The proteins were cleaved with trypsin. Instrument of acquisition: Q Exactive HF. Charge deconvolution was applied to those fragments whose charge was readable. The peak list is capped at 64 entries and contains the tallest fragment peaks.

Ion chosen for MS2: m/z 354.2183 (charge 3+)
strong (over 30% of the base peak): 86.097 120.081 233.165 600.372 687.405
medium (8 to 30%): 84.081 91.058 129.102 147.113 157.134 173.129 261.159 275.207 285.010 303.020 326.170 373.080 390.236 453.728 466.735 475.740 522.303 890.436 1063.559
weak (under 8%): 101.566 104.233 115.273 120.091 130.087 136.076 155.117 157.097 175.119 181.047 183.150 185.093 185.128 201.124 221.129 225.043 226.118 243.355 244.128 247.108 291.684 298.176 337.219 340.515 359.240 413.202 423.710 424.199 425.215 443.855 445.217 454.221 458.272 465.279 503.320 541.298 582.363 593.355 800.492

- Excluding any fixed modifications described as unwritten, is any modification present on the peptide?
  No modification to report.

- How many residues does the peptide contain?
  Residue count: 9.

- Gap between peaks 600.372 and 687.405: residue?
  The two peaks differ by 87.033; this matches serine (S), residue mass 87.032.

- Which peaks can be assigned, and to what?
  147.113 y1 | 275.207 y2 | 390.236 y3 | 503.320 y4 | 600.372 y5 | 687.405 y6 | 800.492 y7 | 261.159 b2 | 129.102 y1-H2O | 130.087 y1-NH3 | 582.363 y5-H2O | 291.684 y5-H2O++ | 465.279 y8-H2O++ | 233.165 a2 | 157.097 internal SP-CO | 173.129 internal LS-CO | 185.093 internal SP | 201.124 internal LS | 244.128 internal DK | 298.176 internal LSP | 326.170 internal PLD | 413.202 internal SPLD | 84.081 imm K-NH3 | 86.097 imm L/I | 120.081 imm F

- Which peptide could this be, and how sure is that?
  LFLSPLDKK
Est. probability: 99%

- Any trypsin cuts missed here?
  Count: 1. Location: after K8.

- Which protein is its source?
  S-adenosyl-L-methionine-dependent methyltransferase (SMACR_09972, A0A8S8ZF70), residues 177 to 185; it is shared, with other genes numbering 1.